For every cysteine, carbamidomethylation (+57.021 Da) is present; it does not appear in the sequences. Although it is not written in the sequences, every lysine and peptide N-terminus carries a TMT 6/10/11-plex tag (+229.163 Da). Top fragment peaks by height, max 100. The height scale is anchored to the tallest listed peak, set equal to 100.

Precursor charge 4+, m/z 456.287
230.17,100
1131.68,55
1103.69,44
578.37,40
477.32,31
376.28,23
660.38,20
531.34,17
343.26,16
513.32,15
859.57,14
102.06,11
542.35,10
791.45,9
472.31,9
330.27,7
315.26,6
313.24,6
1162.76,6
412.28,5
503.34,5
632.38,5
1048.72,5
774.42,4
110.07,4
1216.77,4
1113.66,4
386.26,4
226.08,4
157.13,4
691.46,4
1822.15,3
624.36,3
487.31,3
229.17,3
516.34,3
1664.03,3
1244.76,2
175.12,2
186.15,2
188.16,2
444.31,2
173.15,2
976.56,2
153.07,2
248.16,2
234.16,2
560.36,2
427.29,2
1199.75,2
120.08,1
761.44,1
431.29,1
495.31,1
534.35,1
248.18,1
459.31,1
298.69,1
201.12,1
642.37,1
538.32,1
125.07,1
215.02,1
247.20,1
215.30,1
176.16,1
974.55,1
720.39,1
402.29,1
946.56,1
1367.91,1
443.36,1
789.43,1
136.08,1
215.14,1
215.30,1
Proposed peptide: LSTENKITTK (prob. 0.99)
Modifications: only the fixed ones; Intensity explained: 78%; Protein's organism: Homo sapiens; Order not shown by the fragments: S2-T3
Fragment annotation: 230.17 whole tag | 1131.68 b6 | 1103.69 a6 | 578.37 y3 | 477.32 y2 | 376.28 y1 | 660.38 b4 | 531.34 b3 | 343.26 b1 | 513.32 b3-18 | 102.06 immonium E | 472.31 int(NK) | 315.26 a1 | 1162.76 y6 | 412.28 b2-18 | 503.34 a3 | 632.38 a4 | 1048.72 y5 | 774.42 b5 | 1216.77 a7 | 1113.66 b6-18 | 691.46 y4 | 1244.76 b7 | 444.31 int(NK-28) | 560.36 y3-18 | 459.31 y2-18 | 642.37 b4-18 | 402.29 a2 | 215.14 int(IT)

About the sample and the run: The sample comes from Homo sapiens. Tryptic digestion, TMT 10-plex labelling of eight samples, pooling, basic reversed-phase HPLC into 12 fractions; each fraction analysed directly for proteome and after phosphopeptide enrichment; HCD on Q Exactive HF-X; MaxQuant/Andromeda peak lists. Sample details: strain: iPSC line with NKX2-1 GFP and SFTPC tdTomato reporters; material: iPSC-derived alveolar epithelial type 2 cells; genotype: doxycycline-inducible KRAS G12D in AAVS1; extract: whole proteome; tmt mix: doxycycline vs vehicle. The proteins were cleaved with trypsin. Instrument used: Q Exactive HF-X. The peak lists were processed by MaxQuant, which moves fragments of known charge to their 1+ m/z.